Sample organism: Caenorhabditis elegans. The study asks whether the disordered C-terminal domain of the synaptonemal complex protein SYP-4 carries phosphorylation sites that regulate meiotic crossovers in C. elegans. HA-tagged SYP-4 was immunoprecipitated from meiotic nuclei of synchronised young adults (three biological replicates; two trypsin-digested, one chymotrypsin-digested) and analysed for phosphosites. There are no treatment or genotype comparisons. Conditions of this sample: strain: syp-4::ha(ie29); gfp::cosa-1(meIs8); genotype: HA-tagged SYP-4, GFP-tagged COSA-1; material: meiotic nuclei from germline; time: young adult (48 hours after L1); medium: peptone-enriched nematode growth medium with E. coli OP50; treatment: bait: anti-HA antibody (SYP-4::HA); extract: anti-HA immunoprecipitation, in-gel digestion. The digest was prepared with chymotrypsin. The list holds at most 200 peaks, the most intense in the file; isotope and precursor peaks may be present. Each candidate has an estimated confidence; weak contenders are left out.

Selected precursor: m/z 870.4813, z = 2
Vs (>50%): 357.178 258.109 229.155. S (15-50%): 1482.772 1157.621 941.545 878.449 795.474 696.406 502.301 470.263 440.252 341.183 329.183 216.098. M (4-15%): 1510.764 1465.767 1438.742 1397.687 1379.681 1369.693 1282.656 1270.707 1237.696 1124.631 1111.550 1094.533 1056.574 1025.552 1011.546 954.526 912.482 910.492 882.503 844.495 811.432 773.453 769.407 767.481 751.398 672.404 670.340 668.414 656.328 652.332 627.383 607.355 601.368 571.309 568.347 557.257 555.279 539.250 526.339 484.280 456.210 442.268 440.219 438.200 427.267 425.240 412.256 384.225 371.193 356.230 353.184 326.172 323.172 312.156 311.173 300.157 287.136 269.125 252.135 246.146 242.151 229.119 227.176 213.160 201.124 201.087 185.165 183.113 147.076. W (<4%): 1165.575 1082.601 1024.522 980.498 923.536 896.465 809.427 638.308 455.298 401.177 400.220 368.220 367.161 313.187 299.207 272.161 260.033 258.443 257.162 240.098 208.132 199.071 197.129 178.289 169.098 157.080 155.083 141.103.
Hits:
1) GAEVILTDPATAVKGAVQ, probability 0.99
Modified residues: none
Elemental formula: C76H130N20O26
Matched intensity: 41%
Bonds covered: 13 of 17
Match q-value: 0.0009
Protein match: Bifunctional L-3-cyanoalanine synthase/cysteine synthase (cysl-2, O45679)
Organism: Caenorhabditis elegans
Measured neutral mass: 1738.948 Da
Cleavage: one end was not made by the enzyme
Residues the ladder does not order: G1-E3, K14-A16
Peak identities: b3 = 258.109 | b4 = 357.178 | y10 = 941.545 | y5 = 502.301 | internal-PATA = 341.183 | a4 = 329.183 | b5 = 470.263 | internal-PATAV = 440.252 | y12 = 1157.621 | a5 = 442.268 | y2-NH3 = 229.119 | internal-AVKG = 356.230 | y8 = 773.453 | y6 = 601.368 | y13 = 1270.707 | y1 = 147.076 | internal-PATAVK = 568.347 | y2 = 246.146 | y3-NH3 = 300.157 | y11 = 1056.574 | y7 = 672.404 | y9 = 844.495 | y10-H2O = 923.536 | b3-H2O = 240.098 | internal-KGA = 257.162 | internal-TAV = 272.161 | b9 = 896.465 | internal-AVK = 299.207